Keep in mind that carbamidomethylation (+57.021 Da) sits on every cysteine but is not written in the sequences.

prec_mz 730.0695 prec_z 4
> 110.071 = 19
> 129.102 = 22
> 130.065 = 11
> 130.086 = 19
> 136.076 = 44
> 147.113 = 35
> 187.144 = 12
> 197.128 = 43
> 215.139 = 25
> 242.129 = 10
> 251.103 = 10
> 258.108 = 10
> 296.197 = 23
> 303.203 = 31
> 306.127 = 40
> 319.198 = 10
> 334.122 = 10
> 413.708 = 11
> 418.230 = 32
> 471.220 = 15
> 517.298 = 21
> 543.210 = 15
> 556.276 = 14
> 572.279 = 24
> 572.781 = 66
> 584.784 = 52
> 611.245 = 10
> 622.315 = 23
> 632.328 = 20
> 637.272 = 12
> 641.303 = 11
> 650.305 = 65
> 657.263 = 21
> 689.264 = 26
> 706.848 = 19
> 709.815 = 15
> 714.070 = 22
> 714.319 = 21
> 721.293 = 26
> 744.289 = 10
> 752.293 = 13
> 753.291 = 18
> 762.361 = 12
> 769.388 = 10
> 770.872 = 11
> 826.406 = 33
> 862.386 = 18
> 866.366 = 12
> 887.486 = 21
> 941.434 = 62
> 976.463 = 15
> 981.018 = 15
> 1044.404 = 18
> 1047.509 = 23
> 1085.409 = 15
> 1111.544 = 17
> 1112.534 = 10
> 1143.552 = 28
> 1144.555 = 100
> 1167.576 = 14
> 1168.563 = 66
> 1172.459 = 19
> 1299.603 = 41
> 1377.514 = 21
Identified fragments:
y1	147.11
y3	303.20
y4	418.23
y5	517.30
y6	632.33
y7	769.39
y8	826.41
y8²⁺	413.71
y9	941.43
y9²⁺	471.22
y11	1111.54
y11²⁺	556.28
y12	1168.56
y12²⁺	584.78
y13	1299.60
y13²⁺	650.31
y14²⁺	706.85
y15²⁺	770.87
b2	334.12
b9	1085.41
b9²⁺	543.21
b11	1377.51
b11²⁺	689.26
b12²⁺	753.29
y1-H2O	129.10
y1-NH3	130.09
y13-H2O²⁺	641.30
y15-NH3²⁺	762.36
b12-H2O²⁺	744.29
a2	306.13
precursor-CH4SO⁴⁺	714.07
internal EQ	258.11
immonium H	110.07
immonium Y	136.08
precursor-CH4SO⁴⁺ isotope	714.32
Call: M(+15.99)WDNAHAQDYEQIMGGIDGHDVN(+0.98)GVK
Confidence: 0.70
Not ruled out: MW(+15.99)DNAHAQDYEQIMGGIDGHDVN(+0.98)GVK, probability 0.25
Too few site-determining ions to place the modification firmly.
From protein: DUF2723 domain-containing protein (CLI71_05220, A0A2A6EG61) | Position in protein: 459-484 | Taxon: Prevotella intermedia | Neutral mass: 2916.249 Da

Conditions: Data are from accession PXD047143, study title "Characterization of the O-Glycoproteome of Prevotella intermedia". The biological material was derived from Prevotella intermedia ATCC 25611 = DSM 20706. The sample: strain: ATCC 25611. The proteins had been digested by trypsin. The spectra were recorded on Orbitrap Fusion Lumos.